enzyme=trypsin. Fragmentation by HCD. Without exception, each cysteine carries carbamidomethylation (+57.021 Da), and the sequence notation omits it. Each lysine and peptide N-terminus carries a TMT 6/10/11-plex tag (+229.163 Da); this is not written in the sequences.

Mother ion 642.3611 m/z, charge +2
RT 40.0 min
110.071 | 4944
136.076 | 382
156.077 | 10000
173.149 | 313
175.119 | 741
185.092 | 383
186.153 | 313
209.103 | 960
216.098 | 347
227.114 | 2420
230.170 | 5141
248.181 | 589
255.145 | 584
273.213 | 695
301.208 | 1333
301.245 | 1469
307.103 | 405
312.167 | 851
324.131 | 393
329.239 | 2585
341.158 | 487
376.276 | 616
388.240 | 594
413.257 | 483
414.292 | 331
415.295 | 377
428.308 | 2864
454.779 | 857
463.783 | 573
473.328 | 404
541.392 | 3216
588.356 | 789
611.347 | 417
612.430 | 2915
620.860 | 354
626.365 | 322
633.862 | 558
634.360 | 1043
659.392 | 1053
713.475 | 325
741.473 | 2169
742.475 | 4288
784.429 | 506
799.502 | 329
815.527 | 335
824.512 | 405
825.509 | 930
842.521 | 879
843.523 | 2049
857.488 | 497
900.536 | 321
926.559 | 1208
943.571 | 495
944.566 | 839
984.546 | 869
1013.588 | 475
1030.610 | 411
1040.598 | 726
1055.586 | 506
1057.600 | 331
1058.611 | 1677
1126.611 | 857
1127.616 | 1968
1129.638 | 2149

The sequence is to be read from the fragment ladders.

Neutral mass 1282.708 Da (precursor m/z 642.3611, 2+).

y ions read from the C-terminal end; the starting point is water plus a proton (19.018):
y1 156.077: +137.059 = H
y2 227.114: +71.037 = A
y3 341.158: +114.044 = N
MH+ - last y ion: 942.56 = unidentified residues

b series, read from the N-terminus, beginning at a proton (1.007):
b1 329.239: +328.232 = V with the terminal +229.16
b2 428.308: +99.069 = V
b3 541.392: +113.084 = L/I
b4 612.430: +71.038 = A
b5 741.473: +129.043 = E
b6 842.521: +101.048 = T
b7 943.571: +101.050 = T
MH+ less water exceeds the last b ion by 322.13, corresponding to unidentified residues

Match = VVLAETTNAH, mass (calc.) = 1282.708 Da. Caveat: nothing in these steps tells L from I.

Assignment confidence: near certain
Assigned peaks: {"imm H": 110.071, "y1+": 156.077, "y2-H2O+": 209.103, "TN internal": 216.098, "y2+": 227.114, "tag ion": 230.170, "a1+": 301.245, "y3-NH3+": 324.131, "b1+": 329.239, "y3+": 341.158, "b2+": 428.308, "b3+": 541.392, "b4+": 612.430, "a5+": 713.475, "b5+": 741.473, "b6-H2O+": 824.512, "b6+": 842.521, "b7+": 943.571}